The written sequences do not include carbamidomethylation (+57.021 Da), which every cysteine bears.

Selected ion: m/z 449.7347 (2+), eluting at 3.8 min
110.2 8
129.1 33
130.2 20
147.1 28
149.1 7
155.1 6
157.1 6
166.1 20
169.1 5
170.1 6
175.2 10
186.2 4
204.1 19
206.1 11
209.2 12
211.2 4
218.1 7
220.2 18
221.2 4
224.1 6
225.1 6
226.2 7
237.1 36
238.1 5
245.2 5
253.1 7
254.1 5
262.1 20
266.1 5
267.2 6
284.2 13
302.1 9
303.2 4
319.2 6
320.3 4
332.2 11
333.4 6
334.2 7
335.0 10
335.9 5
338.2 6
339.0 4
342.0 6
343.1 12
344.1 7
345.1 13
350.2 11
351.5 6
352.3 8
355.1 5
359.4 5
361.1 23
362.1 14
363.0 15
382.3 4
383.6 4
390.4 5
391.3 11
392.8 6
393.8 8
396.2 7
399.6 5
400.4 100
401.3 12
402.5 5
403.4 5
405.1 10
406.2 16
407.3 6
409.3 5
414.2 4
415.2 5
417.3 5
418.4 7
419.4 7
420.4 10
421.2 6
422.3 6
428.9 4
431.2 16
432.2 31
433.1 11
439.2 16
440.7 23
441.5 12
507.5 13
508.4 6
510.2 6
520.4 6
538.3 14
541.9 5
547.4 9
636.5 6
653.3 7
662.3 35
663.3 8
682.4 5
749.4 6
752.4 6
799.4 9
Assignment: VHDSVVDK
Probability correct: 99%
Modified residues: none
Chemical formula: C38H63N11O14
Calculated mass: 897.4556 Da
Precursor mass error: -0.8 ppm
Bond coverage: 7 of 7
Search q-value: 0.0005
Source protein: Transcobalamin-2 (TCN2, P20062)
Location: 171-178
Observed mass: 897.455 Da
Annotation: 147.1 = y1, 262.1 = y2, 361.1 = y3, 547.4 = y5, 662.3 = y6, 799.4 = y7, 400.4 = y7^2, 237.1 = b2, 352.3 = b3, 439.2 = b4, 538.3 = b5, 752.4 = b7, 129.1 = y1-18, 334.2 = b3-18, 440.7 = precursor-18^2, 663.3 = y6 iso1

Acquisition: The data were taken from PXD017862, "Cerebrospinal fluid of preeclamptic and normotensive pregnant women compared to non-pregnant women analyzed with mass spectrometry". The sample was sourced from Homo sapiens. The sample: material: cerebrospinal fluid; clinical group: non-pregnant. The proteins underwent trypsin digestion. Acquisition details: instrument Orbitrap Fusion Lumos, fragmentation HCD. Fragment masses are of low resolution, good to about 0.5 m/z.